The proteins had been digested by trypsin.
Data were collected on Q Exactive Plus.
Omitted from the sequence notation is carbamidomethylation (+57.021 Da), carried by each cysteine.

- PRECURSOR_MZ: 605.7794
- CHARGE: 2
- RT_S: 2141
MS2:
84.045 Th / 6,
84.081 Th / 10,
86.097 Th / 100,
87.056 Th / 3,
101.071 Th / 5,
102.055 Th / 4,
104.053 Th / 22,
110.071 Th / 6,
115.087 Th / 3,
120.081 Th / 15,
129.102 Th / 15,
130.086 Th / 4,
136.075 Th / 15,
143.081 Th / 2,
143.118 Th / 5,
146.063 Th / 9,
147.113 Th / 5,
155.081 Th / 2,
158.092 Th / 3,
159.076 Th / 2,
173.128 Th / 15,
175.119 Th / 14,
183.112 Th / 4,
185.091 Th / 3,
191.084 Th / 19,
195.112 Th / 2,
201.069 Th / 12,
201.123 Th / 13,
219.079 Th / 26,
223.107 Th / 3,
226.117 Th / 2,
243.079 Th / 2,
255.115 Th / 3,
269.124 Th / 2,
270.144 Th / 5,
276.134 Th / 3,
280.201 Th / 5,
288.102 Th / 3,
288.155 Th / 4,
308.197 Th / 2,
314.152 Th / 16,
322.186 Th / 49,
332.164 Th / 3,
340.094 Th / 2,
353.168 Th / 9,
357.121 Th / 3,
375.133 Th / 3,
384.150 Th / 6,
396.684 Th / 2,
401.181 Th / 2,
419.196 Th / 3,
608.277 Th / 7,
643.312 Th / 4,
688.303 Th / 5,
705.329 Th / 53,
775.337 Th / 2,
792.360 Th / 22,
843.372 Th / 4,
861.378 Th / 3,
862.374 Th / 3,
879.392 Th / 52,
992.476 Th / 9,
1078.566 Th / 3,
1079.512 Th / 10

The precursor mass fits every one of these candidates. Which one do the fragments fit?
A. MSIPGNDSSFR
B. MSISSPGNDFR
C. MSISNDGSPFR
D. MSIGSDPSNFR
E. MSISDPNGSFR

The answer is B. Counting the matched b and y ions gives 7 for A, 13 for B, 10 for C, 9 for D and 10 for E.

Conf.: secure, 99%
Peak labels: 86.097 is imm(L/I), 705.329 is y6, 879.392 is y8, 322.186 is y2, 219.079 is b2, 104.053 is imm(M), 792.360 is y7, 191.084 is a2, 314.152 is b3-H2O, 173.128 is int(SI-CO), 120.081 is imm(F), 175.119 is y1, 201.123 is int(SI), 201.069 is b2-H2O, 1079.512 is y10, 353.168 is y6++, 992.476 is y9, 608.277 is y5, 384.150 is int(PGND), 270.144 is int(SIS-H2O), 688.303 is y6-NH3, 288.155 is int(SIS), 183.112 is int(SI-H2O), 332.164 is b3, 87.056 is imm(N), 158.092 is y1-NH3, 862.374 is y8-NH3, 861.378 is y8-H2O, 419.196 is b4, 185.091 is int(SP), 269.124 is int(PGN), 401.181 is b4-H2O, 396.684 is y7++, 775.337 is y7-NH3, 155.081 is int(PG)